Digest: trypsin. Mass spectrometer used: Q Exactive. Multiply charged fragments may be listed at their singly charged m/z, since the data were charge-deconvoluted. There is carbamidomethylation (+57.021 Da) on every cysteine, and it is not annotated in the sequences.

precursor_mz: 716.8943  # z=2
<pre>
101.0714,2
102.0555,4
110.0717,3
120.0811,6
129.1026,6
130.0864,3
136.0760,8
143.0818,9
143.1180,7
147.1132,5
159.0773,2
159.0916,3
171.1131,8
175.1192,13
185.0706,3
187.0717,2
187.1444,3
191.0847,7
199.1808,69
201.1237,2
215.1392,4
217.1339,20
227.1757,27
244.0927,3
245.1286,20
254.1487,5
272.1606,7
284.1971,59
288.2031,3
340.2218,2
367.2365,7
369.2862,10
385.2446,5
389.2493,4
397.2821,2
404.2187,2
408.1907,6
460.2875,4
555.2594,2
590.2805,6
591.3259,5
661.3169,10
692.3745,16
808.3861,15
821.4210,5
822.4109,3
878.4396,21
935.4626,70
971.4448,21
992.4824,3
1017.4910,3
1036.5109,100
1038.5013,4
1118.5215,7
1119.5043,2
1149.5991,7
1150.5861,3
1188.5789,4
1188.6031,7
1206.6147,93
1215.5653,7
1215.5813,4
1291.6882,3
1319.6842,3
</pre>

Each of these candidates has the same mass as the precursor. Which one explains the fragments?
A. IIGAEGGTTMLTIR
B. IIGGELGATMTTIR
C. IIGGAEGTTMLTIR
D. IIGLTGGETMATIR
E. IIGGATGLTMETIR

Option D. Counting the matched b and y ions gives 8 for A, 8 for B, 8 for C, 15 for D and 8 for E.

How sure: 0.99
Peak labels: 102.0555 (imm. E), 143.1180 (int. IG-28), 159.0773 (int. TG), 171.1131 (int. IG), 175.1192 (y1), 187.0717 (int. GE), 187.1444 (int. LT-28), 199.1808 (a2), 215.1392 (int. LT), 227.1757 (b2), 244.0927 (int. GGE), 254.1487 (int. GLT-18), 272.1606 (int. GLT), 284.1971 (b3), 288.2031 (y2), 369.2862 (a4), 385.2446 (int. IGLT), 389.2493 (y3), 397.2821 (b4), 460.2875 (y4), 591.3259 (y5), 692.3745 (y6), 821.4210 (y7), 878.4396 (y8), 935.4626 (y9), 1036.5109 (y10), 1149.5991 (y11), 1188.6031 (y12-18), 1206.6147 (y12)